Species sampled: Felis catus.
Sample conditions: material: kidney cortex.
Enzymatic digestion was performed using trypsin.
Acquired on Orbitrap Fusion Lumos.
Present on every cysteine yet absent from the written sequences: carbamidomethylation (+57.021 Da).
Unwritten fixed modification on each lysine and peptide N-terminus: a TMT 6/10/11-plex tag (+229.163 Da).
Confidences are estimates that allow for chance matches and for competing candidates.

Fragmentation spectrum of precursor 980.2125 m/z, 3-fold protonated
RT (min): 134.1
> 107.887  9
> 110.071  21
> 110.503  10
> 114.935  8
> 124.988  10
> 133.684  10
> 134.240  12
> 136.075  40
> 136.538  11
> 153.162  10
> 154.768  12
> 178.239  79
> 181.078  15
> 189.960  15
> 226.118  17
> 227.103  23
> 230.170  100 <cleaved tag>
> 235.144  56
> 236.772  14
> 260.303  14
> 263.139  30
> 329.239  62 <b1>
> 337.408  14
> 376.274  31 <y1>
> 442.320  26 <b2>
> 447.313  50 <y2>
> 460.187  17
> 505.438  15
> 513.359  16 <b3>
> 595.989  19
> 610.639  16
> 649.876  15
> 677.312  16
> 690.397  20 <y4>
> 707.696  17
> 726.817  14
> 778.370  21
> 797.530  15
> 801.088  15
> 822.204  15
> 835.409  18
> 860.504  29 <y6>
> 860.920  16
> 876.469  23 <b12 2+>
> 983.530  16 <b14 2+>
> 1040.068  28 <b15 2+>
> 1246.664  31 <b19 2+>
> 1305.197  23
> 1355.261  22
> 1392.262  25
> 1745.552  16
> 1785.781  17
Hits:
* VIATFACSGEKEVN(+0.98)LAVQDAK (prob. 75%)
* something unlisted (prob. 25%)